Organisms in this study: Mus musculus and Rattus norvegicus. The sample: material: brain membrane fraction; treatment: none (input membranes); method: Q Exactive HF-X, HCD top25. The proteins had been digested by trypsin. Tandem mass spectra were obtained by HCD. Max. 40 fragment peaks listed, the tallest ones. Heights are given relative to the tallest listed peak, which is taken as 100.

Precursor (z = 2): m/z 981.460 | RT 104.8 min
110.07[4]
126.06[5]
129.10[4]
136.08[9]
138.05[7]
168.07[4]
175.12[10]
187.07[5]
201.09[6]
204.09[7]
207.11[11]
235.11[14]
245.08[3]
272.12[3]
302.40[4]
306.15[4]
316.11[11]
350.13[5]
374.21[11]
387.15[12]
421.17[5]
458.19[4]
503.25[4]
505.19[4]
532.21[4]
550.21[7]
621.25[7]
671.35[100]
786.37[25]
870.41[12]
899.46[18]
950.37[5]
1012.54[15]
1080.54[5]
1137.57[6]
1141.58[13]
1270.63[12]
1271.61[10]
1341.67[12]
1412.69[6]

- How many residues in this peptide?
  A total of 18 residues.

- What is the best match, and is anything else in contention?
  AYADEAAEELLDPAEAQR
Estimated probability: 0.99

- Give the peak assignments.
  175.12 y1 | 374.21 y3 | 503.25 y4 | 671.35 y6 | 786.37 y7 | 899.46 y8 | 1012.54 y9 | 1141.58 y10 | 1270.63 y11 | 1341.67 y12 | 1412.69 y13 | 235.11 b2 | 306.15 b3 | 421.17 b4 | 550.21 b5 | 621.25 b6 | 950.37 b9 | 532.21 b5-H2O | 207.11 a2 | 187.07 int AD | 201.09 int EA | 245.08 int DE | 272.12 int EAA | 316.11 int ADE | 350.13 int YAD | 387.15 int ADEA | 136.08 imm. Y | 1271.61 y11 iso1

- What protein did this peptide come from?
  Plexin-D1 (Plxnd1, Q3UH93, Mus musculus), residues 1147 to 1164 (other genes whose proteins hold it: 2).

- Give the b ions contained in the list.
  b2, b3, b4, b5, b6 and b9.

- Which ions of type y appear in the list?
  y1, y3, y4, y6, y7, y8, y9, y10, y11, y12 and y13.

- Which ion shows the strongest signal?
  At m/z 671.35: y6, corresponding to the last 6 residues (PAEAQR), charge 1+.